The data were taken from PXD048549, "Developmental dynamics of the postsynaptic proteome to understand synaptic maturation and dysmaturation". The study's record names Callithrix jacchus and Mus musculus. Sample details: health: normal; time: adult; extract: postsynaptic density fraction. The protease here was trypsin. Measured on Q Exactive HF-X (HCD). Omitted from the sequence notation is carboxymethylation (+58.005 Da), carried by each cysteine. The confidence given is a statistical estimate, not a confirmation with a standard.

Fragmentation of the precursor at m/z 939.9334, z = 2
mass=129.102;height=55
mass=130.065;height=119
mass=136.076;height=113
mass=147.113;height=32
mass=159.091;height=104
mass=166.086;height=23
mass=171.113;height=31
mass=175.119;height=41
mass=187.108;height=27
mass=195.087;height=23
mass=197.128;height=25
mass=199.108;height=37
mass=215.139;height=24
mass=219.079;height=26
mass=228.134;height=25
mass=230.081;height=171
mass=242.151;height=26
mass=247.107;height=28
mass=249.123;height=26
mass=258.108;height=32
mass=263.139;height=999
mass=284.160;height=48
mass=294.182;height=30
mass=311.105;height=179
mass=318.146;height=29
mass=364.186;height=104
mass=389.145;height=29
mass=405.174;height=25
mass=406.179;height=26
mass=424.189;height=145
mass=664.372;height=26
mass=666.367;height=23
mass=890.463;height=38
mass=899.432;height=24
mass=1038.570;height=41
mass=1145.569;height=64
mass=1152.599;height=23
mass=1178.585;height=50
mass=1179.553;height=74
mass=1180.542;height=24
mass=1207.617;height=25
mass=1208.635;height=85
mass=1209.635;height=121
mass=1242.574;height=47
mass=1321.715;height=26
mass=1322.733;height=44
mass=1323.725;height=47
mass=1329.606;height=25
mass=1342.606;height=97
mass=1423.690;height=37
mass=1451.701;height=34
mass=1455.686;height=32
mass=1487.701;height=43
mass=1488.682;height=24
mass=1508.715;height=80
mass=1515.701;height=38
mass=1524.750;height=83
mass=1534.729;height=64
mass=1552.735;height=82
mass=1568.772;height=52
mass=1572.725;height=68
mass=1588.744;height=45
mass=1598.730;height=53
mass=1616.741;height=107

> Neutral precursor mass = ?
Multiplying (m/z − 1.00728) by 2 gives a neutral mass of 1877.852 Da.

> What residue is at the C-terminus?
Phenylalanine, i.e. F.

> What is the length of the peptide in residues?
Peptide length = 15 residues.

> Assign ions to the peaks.
- y1, 166.086
- y2, 263.139
- y3, 364.186
- y11, 1342.606
- y12, 1455.686
- y13, 1568.772
- b2, 311.105
- b3, 424.189
- b10, 1242.574
- b11, 1329.606
- b12, 1515.701
- b13, 1616.741
- b2-CH4SO, 247.107
- b3-H2O, 406.179
- b10-CH4SO, 1178.585
- b12-CH4SO, 1451.701
- b13-CH4SO, 1552.735
- b13-H2O, 1598.730
- a12, 1487.701
- a13, 1588.744
- TP-CO internal, 171.113
- TP internal, 199.108
- DSW internal, 389.145
- Y immonium, 136.076
- W immonium, 159.091

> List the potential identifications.
YM[+15.9949]LLYGDRVDSWTPF [good]

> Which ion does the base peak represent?
The peak at m/z 263.139 belongs to y2, i.e. the last 2 residues (PF), charge 1+.

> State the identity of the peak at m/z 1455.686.
m/z 1455.686 is assigned as y12, that is, the last 12 residues (LYGDRVDSWTPF), charge 1+.